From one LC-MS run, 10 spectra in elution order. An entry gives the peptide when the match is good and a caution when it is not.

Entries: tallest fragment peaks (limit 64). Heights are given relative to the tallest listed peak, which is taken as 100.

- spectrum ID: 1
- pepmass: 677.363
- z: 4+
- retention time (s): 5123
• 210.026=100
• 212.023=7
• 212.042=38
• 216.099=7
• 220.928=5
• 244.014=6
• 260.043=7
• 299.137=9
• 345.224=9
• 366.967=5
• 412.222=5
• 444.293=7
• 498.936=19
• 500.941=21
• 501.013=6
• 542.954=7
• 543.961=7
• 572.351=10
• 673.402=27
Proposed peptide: NTTIPTKKSQVFSTAADNQTQVGIR with an M+1 precursor - 60%
Annotation: 345.224 is y3, 444.293 is y4, 572.351 is y5, 673.402 is y6, 216.099 is b2, 299.137 is b3-H2O, 412.222 is b4-H2O

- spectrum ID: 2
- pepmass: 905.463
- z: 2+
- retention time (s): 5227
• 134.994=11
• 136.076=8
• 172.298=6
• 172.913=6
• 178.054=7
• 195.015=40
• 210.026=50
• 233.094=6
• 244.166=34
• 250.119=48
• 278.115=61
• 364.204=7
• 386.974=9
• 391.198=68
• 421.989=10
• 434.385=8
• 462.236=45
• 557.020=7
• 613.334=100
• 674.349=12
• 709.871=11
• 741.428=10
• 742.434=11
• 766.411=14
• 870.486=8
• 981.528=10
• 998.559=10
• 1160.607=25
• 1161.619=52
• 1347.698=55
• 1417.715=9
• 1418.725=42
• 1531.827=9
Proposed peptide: unassigned

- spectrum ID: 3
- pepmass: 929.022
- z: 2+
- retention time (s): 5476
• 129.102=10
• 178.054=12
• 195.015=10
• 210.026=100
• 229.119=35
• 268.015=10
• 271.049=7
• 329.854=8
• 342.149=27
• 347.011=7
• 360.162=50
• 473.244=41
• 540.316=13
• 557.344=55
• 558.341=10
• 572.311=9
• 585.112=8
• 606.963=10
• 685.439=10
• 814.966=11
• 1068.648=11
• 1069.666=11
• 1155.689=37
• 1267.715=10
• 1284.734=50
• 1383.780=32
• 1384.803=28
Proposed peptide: KASEGVRVLLLVWDDR with an M+1 precursor - 15%; KMSKPEWVNALQRLR with an M+1 precursor - 15%
Different peptides fit this precursor.
Annotation (best match): 1284.734 is y10, 473.244 is b5, 572.311 is b6, 1267.715 is y10-NH3

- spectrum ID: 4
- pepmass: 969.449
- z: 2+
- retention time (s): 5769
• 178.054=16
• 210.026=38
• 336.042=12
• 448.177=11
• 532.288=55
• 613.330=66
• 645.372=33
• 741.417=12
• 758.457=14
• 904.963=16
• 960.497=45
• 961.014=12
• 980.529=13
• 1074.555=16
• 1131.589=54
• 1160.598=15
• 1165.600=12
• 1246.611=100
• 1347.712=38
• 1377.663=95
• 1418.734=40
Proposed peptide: SSDTGLMDGGGSDIIGAQTR - 90%
PTMs: none | Theoretical neutral mass: 1936.8796 Da | Share of listed intensity explained: 55% | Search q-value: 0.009
Annotation: 532.288 is y5, 645.372 is y6, 758.457 is y7, 1074.555 is y11, 1131.589 is y12, 1246.611 is y13, 1377.663 is y14, 448.177 is b5, 741.417 is y7-NH3

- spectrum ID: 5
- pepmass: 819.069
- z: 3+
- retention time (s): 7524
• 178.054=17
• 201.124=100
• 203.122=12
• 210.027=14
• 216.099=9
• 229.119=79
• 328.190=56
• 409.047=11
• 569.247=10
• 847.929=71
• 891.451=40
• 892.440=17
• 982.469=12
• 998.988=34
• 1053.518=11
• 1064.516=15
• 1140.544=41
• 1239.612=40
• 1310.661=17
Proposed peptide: SLANERDGRSYAELLQDLM(+15.99)EK with an M+1 precursor - 45%
Annotation: 892.440 is y7, 201.124 is b2, 982.469 is b9-NH3

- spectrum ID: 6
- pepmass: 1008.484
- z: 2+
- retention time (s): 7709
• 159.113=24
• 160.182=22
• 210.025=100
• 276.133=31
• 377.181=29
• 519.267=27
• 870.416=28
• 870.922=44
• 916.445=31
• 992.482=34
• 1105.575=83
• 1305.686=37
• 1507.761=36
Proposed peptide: FQTMSDSIITKIDDMGGR with an M+1 precursor - 90%
PTMs: none | Theoretical neutral mass: 2013.9500 Da | Share of listed intensity explained: 61% | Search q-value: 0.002
Annotation: 992.482 is y9, 1105.575 is y10, 1305.686 is y12, 1507.761 is y14, 870.416 is y16^2+, 276.133 is b2, 377.181 is b3, 870.922 is y16^2+ 13C

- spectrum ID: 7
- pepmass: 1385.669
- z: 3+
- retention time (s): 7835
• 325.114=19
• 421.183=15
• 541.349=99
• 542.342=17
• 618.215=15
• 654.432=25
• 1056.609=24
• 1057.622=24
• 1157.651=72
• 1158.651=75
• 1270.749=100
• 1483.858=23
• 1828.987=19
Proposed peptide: SGEIM(+15.99)C(+57.02)AVETKPSESSVDESSIDETNVVTTSDVLPVVAR with an M+1 precursor - 55%
Annotation: 541.349 is y5, 654.432 is y6, 1056.609 is y10, 1157.651 is y11, 1057.622 is y10 13C, 1158.651 is y11 13C

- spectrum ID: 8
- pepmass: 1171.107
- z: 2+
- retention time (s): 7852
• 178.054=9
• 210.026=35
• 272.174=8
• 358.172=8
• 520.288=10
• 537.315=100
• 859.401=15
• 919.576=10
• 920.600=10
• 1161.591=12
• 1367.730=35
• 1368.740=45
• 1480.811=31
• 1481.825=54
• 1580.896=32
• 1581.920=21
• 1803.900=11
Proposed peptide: EMAADNKVLGEFDLVGIPPAPR with an M+2 precursor - 60%
Annotation: 272.174 is y2, 537.315 is y5, 919.576 is y9, 1367.730 is y13, 1480.811 is y14, 859.401 is b8, 520.288 is y5-NH3, 1161.591 is precursor-NH3^2+, 358.172 is internal DNK, 1368.740 is y13 13C, 1481.825 is y14 13C

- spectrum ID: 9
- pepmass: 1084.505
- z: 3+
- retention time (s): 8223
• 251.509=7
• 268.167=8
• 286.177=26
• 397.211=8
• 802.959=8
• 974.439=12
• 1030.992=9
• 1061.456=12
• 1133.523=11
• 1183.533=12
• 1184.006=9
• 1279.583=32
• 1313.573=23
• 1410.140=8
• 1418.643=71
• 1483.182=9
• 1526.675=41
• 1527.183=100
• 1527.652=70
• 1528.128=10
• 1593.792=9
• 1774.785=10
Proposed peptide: VVSEPIEMTQEFRYFDFASPWEQRSDG with an M+1 precursor - 90%
PTMs: none | Theoretical neutral mass: 3249.4713 Da | Share of listed intensity explained: 72% | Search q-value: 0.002
Annotation: 974.439 is y8, 1061.456 is y9, 1279.583 is y11, 1183.533 is y19^2+, 1313.573 is y21^2+, 1418.643 is y23^2+, 1483.182 is y24^2+, 1526.675 is y25^2+, 286.177 is b3, 1410.140 is y23-NH3^2+, 268.167 is b3-H2O, 397.211 is b4-H2O, 1527.183 is y25^2+ 13C

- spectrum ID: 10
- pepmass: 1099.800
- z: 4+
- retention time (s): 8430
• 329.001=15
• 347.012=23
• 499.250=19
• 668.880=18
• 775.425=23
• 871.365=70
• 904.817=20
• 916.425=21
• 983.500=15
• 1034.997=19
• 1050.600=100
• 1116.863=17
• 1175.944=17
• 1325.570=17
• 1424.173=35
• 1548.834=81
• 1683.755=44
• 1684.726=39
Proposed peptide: FGMEKYDPIN(+0.98)EPFDPNRHNAVFQVPDASKPEGTVAHVLK with an M+1 precursor - 50%; FGMEKYDPINEPFDPNRHNAVFQVPDASKPEGTVAHVLK with an M+2 precursor - 5%
The extra dalton could be deamidation or an isotope peak.
Annotation (best match): 1050.600 is y10, 668.880 is y13^2+, 1548.834 is y15, 871.365 is b7, 1325.570 is b11, 1684.726 is b14, 1424.173 is b24^2+, 499.250 is internal PDASK

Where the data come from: The origin of the sample is Arabidopsis thaliana. The study defines the protein composition of the Arabidopsis mitochondrial ribosome. Mitoribosomes were immunopurified from flower mitochondria of an rPPR1-HA line under different KCl concentrations, in triplicate. Monosomes from wild-type cell-culture mitochondria were also separated on sucrose gradients. Proteins were subjected to digestion with trypsin. Acquisition was done on Q Exactive.